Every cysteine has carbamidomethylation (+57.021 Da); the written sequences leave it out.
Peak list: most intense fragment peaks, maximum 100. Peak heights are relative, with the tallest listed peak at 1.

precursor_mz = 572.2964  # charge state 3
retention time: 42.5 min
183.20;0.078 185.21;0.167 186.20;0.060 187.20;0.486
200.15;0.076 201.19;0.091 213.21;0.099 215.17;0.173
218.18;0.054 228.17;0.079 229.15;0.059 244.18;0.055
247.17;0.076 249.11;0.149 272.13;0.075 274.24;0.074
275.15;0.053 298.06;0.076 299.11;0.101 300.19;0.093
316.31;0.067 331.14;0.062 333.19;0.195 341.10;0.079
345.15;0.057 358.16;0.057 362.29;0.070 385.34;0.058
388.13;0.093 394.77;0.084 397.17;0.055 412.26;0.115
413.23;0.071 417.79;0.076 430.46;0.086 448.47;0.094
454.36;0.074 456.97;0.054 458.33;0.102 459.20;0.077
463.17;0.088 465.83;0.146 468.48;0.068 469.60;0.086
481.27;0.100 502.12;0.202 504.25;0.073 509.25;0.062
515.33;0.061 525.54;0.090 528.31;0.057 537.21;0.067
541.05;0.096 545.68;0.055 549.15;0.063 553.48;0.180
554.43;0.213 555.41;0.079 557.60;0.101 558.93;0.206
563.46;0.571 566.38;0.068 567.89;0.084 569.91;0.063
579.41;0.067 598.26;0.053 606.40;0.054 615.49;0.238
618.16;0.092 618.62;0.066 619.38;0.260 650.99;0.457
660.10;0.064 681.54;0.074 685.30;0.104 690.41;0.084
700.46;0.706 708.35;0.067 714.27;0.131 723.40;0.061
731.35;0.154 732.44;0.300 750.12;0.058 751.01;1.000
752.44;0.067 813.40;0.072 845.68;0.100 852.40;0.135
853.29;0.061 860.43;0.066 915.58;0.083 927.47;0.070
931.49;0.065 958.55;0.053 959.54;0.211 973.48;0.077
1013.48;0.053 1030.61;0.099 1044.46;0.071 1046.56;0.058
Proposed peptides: {"TITVALADGGRPDN(+0.98)TGR": "near certain"}
Molecular formula: C70H119N23O27 | Monoisotopic mass: 1713.8646 Da | Source protein: Alanine--tRNA ligase, cytoplasmic (Aars1, Q8BGQ7) | Neutral mass: 1713.867 Da
Labelled peaks: {"a2": 187.20, "b2": 215.17, "y3": 333.19, "y4": 448.47, "a5": 458.33, "y9++": 465.83, "y11++": 558.93, "y5": 563.46, "b12-H2O++": 567.89, "y12++": 615.49, "y13++": 650.99, "y14++": 700.46, "y15++": 751.01}

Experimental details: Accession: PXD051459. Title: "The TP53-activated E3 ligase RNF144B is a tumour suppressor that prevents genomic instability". The specimen is from Mus musculus. Experimental condition: material: oncogene-expressing (E1A, HRas G12V) mouse embryonic fibroblasts; genotype: Rnf144b knockdown (shRNA); medium: DMEM with 10% FBS. Cleaved with trypsin. Note that the data were acquired on Orbitrap Eclipse with HCD fragmentation. The fragment scans are low resolution (about ±0.5 m/z).